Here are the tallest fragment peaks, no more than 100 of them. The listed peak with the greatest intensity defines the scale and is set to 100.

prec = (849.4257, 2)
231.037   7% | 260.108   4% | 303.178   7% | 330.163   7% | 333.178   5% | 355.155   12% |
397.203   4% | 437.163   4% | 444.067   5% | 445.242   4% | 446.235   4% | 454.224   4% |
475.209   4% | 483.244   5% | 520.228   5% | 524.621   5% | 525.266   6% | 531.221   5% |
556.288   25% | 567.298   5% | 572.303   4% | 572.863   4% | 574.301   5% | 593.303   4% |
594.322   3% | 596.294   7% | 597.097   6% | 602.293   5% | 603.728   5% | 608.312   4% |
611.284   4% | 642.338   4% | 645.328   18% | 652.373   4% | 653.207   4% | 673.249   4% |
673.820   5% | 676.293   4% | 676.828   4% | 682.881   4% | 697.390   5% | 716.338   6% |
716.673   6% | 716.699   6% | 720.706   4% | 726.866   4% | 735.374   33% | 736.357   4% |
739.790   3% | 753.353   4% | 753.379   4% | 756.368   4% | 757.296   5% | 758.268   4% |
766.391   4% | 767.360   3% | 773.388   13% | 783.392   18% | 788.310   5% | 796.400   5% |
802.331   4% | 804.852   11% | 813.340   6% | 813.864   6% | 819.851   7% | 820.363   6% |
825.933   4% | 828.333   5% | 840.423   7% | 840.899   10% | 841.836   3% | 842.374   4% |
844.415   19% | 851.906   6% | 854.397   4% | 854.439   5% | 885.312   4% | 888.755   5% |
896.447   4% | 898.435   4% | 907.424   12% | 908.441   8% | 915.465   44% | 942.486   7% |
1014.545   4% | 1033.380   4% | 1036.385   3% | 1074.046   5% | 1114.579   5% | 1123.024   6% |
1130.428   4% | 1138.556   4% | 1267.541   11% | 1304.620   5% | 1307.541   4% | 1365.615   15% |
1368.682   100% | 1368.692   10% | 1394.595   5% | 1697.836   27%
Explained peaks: y2 at 303.178 | b3 at 330.163 | internal PEQVA at 525.266 | y5-18 at 556.288 | y5 at 574.301 | y6 at 645.328 | y14-17^2+ at 726.866 | y14^2+ at 735.374 | y7-17 at 756.368 | y7 at 773.388 | b7 at 783.392 | parent-18^2+ at 840.423 | parent-17^2+ at 840.899 | y8 at 844.415 | b8 at 854.439 | y9-17 at 898.435 | b9-17 at 908.441 | y9 at 915.465 | y10 at 1014.545 | y13 at 1368.682 | parent at 1697.836
Top candidate: DLTPEQVAAQAEAAQR [very high]
Chemical formula: C70H116N22O27
Monoisotopic mass: 1696.8380 Da
Error: -0.7 ppm
Backbone bonds with an ion: 9 of 15
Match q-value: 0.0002
Protein match: TonB-dependent receptor protein (CCNA_00224, A0A0H3C698)
Organism: Caulobacter vibrioides
Observed mass: 1696.837 Da
Peptide ends: one end was not made by the enzyme

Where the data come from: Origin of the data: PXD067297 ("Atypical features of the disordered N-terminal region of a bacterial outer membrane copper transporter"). Sample origin: Caulobacter vibrioides NA1000. Sample details: strain: NA1000; medium: PYE. The protein sample was treated with trypsin for digestion. Instrument of acquisition: timsTOF Pro.